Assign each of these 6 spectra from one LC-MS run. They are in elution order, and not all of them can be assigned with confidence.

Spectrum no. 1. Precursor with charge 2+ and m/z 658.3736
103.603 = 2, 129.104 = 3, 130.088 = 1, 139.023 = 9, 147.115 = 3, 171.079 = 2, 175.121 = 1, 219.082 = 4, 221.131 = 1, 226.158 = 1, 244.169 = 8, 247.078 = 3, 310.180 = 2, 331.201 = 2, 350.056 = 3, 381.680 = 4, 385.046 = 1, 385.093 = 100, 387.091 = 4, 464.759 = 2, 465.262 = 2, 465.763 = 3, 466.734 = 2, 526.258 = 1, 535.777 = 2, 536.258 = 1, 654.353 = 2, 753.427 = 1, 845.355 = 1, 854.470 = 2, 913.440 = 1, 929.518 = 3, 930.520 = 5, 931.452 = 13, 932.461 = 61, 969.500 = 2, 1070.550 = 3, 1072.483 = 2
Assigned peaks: 1070.550 b10; 147.115 y1; 535.777 b10^2; 130.088 y1-17
Sequence: LANNKLDDVSVK
Confidence in the match: low
Close rivals: n/a

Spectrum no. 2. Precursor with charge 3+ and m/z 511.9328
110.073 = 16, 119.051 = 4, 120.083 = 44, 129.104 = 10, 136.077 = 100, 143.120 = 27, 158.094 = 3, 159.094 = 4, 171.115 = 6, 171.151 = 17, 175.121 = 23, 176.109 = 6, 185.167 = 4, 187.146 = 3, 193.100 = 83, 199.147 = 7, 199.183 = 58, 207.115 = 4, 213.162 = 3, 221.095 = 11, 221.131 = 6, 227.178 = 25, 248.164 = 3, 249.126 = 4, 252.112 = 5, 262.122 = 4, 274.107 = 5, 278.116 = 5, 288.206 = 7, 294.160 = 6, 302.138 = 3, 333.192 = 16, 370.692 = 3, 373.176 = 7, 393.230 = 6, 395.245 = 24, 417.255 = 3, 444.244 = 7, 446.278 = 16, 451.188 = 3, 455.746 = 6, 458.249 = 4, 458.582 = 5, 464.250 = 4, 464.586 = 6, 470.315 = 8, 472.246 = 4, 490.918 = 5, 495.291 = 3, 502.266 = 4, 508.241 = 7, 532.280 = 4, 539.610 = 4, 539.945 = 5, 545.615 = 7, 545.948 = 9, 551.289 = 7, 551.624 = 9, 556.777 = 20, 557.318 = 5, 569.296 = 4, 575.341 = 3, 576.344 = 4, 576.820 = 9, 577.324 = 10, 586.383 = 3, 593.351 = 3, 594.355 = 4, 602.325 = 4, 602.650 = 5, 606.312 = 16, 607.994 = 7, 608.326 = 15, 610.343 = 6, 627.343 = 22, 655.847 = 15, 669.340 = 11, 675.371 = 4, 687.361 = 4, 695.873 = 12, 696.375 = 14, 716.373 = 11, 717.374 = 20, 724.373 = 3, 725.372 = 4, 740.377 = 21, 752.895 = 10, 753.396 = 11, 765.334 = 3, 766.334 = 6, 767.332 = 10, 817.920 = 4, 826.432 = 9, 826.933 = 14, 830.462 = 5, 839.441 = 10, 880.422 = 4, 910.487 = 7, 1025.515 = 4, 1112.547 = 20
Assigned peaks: 175.121 y1; 508.241 y3; 557.318 b4; 159.094 W immonium; 158.094 y1-17
Sequence: KLEWINNQWM(ox)R
Confidence in the match: low
Close rivals: n/a

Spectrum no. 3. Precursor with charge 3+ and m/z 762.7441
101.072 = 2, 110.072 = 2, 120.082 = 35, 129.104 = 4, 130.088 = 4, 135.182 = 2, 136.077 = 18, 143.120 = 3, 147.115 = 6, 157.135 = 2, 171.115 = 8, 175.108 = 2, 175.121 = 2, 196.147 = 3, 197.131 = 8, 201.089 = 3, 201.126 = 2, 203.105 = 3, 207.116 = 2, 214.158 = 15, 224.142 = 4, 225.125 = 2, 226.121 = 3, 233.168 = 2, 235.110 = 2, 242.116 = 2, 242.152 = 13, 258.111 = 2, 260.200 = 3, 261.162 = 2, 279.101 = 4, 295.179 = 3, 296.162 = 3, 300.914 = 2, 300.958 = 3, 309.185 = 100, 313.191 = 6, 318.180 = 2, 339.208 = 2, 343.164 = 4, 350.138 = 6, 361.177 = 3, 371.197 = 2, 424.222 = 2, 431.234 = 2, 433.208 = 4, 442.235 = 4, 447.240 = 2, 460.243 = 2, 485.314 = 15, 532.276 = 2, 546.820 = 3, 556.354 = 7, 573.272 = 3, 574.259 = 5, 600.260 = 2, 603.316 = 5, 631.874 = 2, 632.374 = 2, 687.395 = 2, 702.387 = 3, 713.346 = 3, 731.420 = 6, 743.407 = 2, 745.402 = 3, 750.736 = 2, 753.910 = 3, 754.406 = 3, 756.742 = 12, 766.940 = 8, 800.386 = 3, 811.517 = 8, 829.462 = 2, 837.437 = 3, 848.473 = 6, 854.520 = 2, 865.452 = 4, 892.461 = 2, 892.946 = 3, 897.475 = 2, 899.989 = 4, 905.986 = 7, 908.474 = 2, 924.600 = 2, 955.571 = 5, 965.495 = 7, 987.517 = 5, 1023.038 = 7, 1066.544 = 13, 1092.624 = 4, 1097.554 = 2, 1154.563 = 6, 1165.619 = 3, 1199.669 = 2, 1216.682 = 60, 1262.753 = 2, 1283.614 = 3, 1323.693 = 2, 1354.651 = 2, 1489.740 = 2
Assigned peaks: 136.077 Y immonium; 485.314 y5; 214.158 a2; 242.152 b2; 756.742 precursor-18^3; 766.940 y16^2; 905.986 y18^2; 1023.038 y20^2; 556.354 y6; 350.138 int. AYD; 848.473 y17^2; 147.115 y1; 313.191 b3; 731.420 y15^2; 987.517 y19^2; 574.259 b5-17; 955.571 y10; 129.104 y1-18; 1092.624 y11; 130.088 y1-17; 224.142 b2-18; 296.162 b3-17; 260.200 y2; 226.121 int. APG; 546.820 y11^2; 573.272 b5-18; 295.179 b3-18; 800.386 b15-18^2; 892.946 b17-17^2; 632.374 y13^2+i; 854.520 y9; 897.475 y18-17^2; 631.874 y13^2; 225.125 b2-17; 687.395 y14-17^2; 339.208 int. IAPG; 101.072 a1; 892.461 b17-18^2; 110.072 H immonium
Sequence: QLAYDYAAQGLHTNAIAPGAIK
Confidence in the match: very high
Close rivals: n/a
Probable second peptide in the scan: VAAEGMTYVAVDGNK (2+), giving 171.115 b2; 318.180 y3; 371.197 b4; 433.208 y4; 532.276 y5; 603.316 y6; 702.387 y7; 865.452 y8; 1154.563 y11; 1283.614 y12; 1354.651 y13

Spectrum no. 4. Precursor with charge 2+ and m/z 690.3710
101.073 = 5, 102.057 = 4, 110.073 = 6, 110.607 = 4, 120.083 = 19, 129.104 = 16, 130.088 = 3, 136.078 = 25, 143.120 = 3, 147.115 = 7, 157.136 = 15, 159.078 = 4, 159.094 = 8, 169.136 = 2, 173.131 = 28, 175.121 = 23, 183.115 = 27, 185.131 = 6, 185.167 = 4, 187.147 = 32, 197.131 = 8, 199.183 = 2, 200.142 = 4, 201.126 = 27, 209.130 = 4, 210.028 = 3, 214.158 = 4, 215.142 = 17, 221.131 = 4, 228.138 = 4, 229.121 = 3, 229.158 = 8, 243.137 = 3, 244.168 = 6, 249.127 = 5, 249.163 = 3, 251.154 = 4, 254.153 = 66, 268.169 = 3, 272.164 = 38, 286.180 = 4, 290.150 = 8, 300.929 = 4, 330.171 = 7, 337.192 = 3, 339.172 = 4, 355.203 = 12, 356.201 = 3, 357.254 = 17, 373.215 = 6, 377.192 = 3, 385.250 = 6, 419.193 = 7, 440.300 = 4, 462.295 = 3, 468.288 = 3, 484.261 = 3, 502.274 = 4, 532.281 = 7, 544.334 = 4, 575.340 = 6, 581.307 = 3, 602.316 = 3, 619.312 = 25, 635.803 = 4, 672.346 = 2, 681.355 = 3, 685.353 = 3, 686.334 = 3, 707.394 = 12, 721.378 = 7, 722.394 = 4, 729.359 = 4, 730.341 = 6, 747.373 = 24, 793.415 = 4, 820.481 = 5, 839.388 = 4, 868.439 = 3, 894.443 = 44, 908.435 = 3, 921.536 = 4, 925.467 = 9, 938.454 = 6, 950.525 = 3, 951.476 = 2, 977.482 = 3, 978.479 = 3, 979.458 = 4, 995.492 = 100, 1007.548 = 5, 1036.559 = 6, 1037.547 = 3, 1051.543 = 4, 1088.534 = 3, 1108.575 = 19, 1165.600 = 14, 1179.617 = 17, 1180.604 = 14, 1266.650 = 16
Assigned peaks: 995.492 y8; 254.153 b3-18; 894.443 y7; 272.164 b3; 173.131 a2; 201.126 b2; 183.115 b2-18; 619.312 y5; 747.373 y6; 175.121 y1; 120.083 F immonium; 1108.575 y9; 1179.617 y10; 357.254 a4; 1266.650 y11; 157.136 int. AI-28; 290.150 y2; 532.281 y4; 330.171 int. SLE; 419.193 y3; 373.215 int. SAIT; 185.131 int. AI; 385.250 b4; 730.341 y6-17; 244.168 a3; 101.073 Q immonium; 249.127 int. TF; 286.180 int. AIT; 159.078 int. SA; 102.057 E immonium; 221.131 int. TF-28; 729.359 y6-18; 243.137 int. LE; 978.479 y8-18+i; 581.307 y10-18^2; 468.288 b5-18; 977.482 y8-18; 268.169 int. AIT-18
Sequence: ISAITFQSLEDR
Confidence in the match: very high
Close rivals: n/a
Probable second peptide in the scan: TIEDTIYQQLR (2+), giving 215.142 b2; 707.394 y5; 820.481 y6; 1036.559 y8; 1165.600 y9

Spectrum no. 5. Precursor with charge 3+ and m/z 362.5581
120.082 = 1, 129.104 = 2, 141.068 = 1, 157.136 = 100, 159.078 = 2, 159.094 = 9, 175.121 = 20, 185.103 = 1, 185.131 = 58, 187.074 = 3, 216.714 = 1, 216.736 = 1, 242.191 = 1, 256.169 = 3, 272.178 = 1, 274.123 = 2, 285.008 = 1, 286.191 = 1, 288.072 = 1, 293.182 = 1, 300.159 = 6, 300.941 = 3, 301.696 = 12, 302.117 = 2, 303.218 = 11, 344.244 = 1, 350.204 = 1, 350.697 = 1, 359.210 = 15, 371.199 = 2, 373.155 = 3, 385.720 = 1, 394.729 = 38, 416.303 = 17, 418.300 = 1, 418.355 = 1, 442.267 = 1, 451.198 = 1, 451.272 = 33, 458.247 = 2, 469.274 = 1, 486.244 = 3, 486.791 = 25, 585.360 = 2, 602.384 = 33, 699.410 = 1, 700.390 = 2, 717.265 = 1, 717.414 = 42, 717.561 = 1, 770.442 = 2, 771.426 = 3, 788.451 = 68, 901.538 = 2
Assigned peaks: 157.136 a2; 788.451 y6; 185.131 b2; 717.414 y5; 394.729 y6^2; 602.384 y4; 451.272 y7^2; 486.791 y8^2; 175.121 y1; 416.303 y3; 359.210 y5^2; 301.696 y4^2; 303.218 y2; 159.094 W immonium; 300.159 int. LAD; 256.169 int. ALA; 771.426 y6-17; 373.155 int. ADW; 486.244 int. LADW; 187.074 int. AD; 371.199 int. ALAD; 159.078 int. AD-28; 302.117 int. DW; 770.442 y6-18; 585.360 y4-17; 274.123 int. DW-28; 700.390 y5-17; 901.538 y7; 286.191 y2-17; 350.697 y5-17^2; 293.182 y4-17^2; 385.720 y6-18^2; 242.191 int. LK; 442.267 y7-18^2; 350.204 y5-18^2
Sequence: IALADWLKR
Confidence in the match: very high
Close rivals: n/a

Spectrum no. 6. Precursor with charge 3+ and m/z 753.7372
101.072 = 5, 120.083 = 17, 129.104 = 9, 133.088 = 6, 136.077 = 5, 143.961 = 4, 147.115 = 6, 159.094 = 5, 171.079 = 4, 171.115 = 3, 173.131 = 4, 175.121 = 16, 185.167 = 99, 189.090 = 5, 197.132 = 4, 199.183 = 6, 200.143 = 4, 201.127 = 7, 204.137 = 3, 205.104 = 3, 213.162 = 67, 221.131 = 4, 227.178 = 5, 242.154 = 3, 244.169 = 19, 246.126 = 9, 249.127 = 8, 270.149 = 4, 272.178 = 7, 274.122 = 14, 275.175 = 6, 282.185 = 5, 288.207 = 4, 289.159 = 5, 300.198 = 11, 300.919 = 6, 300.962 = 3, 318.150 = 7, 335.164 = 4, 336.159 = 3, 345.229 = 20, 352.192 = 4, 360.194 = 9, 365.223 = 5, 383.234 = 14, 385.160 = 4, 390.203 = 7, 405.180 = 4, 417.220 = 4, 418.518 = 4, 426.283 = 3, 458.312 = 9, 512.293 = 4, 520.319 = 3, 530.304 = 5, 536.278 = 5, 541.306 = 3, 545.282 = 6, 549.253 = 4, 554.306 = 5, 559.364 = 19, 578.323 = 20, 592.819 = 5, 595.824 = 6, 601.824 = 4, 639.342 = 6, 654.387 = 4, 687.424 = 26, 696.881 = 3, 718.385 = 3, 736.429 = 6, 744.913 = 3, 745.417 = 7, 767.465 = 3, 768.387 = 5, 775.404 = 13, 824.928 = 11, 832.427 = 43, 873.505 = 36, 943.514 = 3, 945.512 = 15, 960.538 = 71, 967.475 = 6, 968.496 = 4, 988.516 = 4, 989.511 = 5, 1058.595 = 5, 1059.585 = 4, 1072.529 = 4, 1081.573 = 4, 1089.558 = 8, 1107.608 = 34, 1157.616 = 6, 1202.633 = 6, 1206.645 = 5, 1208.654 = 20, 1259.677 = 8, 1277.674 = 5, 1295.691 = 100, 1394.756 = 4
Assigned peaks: 832.427 y10; 120.083 F immonium; 945.512 y11; 775.404 y9; 129.104 y1-18; 390.203 y4; 147.115 y1; 275.175 y3; 1058.595 y12; 101.072 Q immonium; 204.137 y2; 718.385 y8
Sequence: (pyro)-QM(ox)AAFKPDTVILLGGGSALDAGK
Confidence in the match: high
Close rivals: n/a

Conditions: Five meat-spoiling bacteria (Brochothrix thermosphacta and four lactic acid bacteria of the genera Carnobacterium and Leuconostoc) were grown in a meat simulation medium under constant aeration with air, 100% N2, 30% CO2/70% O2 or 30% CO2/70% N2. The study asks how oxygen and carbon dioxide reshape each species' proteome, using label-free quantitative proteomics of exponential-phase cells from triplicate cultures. Conditions of this sample: material: bacterial cells; medium: meat simulation medium; time: exponential growth phase. Protease: trypsin. Spectra from Q Exactive HF-X, fragmentation method HCD.